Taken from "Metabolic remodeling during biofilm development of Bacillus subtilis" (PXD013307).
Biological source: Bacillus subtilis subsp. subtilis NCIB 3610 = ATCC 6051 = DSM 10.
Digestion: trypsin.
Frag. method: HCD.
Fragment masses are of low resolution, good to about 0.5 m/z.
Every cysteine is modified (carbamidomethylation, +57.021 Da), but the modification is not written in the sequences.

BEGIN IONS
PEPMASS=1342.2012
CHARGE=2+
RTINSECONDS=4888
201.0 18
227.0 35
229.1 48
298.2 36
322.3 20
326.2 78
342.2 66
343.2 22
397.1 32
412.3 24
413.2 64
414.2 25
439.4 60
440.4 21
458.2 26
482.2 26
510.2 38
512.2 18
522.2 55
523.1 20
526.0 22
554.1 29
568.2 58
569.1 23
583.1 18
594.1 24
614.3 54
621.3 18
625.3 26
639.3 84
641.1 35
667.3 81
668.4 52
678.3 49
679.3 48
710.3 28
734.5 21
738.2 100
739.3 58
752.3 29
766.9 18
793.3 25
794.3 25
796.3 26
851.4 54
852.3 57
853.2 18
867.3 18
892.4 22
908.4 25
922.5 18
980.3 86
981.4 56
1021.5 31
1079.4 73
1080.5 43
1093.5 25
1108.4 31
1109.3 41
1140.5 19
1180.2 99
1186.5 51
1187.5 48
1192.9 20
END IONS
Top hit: VEIAPEVIEVIAGIAASEVDGVAEM(ox)R, firm
Calculated monoisotopic mass: 2682.3786 Da
Mass error: +3.4 ppm
Bonds covered: 13 of 25
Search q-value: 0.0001
Protein match: Uncharacterized protein YqhY (yqhY, P54519)
Taxon: Bacillus subtilis
Fragment matches:
201.0  a2+
229.1  b2+
342.2  b3+
413.2  b4+
482.2  a5+
510.2  b5+
522.2  y4+
523.1  y4+ M+1
621.3  y5+ or b6-H2O+
639.3  b6+
678.3  y6+
710.3  a7+
793.3  y7+
851.4  b8+
852.3  y17++
892.4  y8+
980.3  b9+
981.4  b9+ M+1
1021.5  y9+
1108.4  y10+